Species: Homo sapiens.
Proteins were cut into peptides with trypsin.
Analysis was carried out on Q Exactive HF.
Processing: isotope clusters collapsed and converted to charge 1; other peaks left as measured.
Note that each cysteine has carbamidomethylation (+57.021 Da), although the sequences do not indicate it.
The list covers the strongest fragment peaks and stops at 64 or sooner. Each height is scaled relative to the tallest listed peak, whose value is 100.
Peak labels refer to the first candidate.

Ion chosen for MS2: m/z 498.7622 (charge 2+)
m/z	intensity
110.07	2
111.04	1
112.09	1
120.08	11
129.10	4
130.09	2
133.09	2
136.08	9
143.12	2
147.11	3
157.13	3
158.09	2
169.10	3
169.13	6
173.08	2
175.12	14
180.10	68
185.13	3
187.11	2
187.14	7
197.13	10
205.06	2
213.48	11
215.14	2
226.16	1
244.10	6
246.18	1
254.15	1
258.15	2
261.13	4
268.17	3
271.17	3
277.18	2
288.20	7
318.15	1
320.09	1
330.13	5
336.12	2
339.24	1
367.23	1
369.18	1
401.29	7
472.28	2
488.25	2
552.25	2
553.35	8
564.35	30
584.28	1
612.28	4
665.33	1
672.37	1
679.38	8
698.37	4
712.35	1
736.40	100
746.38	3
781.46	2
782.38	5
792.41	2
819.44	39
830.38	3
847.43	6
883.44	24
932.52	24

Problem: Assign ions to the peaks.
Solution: y1 +R = 175.12 | y2 +L = 288.20 | y3 +L = 401.29 | y4 +Y = 564.35 | y5 +D = 679.38 | y6 +G = 736.40 | y7 +M[Oxidation] = 883.44 | b2 +LM[Oxidation] = 261.13 | b3 +G = 318.15 | y1-NH3 = 158.09 | y2-NH3 = 271.17 | y7-CH4SO = 819.44 | b2-CH4SO = 197.13 | b3-CH4SO = 254.15 | b4-CH4SO = 369.18 | int M[Oxidation]G = 205.06 | int M[Oxidation]GD = 320.09 | int GDY = 336.12 | R-NH3 immonium = 112.09 | Y immonium = 136.08

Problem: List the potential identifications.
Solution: LM[Oxidation]GDYLLR 99%

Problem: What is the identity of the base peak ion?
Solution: The ion observed at m/z 736.40 is y6. It represents the last 6 residues (GDYLLR), charge 1+.